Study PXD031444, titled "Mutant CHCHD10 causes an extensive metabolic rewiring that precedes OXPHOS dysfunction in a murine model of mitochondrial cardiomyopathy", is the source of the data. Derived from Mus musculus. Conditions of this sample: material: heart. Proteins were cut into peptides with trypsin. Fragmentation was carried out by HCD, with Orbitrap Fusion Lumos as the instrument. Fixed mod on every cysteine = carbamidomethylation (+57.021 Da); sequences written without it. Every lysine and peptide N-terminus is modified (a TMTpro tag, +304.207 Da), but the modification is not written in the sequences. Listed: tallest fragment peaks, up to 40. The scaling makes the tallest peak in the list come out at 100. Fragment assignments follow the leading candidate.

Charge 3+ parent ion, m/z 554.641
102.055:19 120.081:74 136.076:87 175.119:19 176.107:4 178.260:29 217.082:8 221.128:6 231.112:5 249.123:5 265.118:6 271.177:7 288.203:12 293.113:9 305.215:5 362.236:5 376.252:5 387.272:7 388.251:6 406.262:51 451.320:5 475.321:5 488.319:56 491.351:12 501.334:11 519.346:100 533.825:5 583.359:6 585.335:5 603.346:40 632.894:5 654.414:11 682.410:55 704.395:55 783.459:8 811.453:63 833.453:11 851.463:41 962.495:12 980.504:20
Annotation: 175.119: y1; 288.203: y2; 387.272: y3; 488.319: y4; 603.346: y5; 704.395: y6; 851.463: y7; 980.504: y8; 406.262: b1; 519.346: b2; 682.410: b3; 811.453: b4; 271.177: y2-NH3; 585.335: y5-H2O; 833.453: y7-H2O; 962.495: y8-H2O; 501.334: b2-H2O; 491.351: a2; 654.414: a3; 783.459: a4; 217.082: internal-TD; 221.128: internal-FT-CO; 231.112: internal-FT-H2O; 249.123: internal-FT; 265.118: internal-YE-CO; 293.113: internal-YE; 102.055: Imm-E; 120.081: Imm-F; 136.076: Imm-Y; 305.215: tag ion
Proposed peptide: TIYEFTDTVIR, 99%
Modifications: only the fixed ones
Chemical formula: C70[13C]7H121N15[15N]2O23
Matched intensity: 92%
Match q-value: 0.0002
Protein match: [Pyruvate dehydrogenase (acetyl-transferring)] kinase isozyme 1, mitochondrial (Pdk1, Q8BFP9)
Position in protein: 134-144
Protein's organism: Mus musculus
Measured neutral mass: 1660.901 Da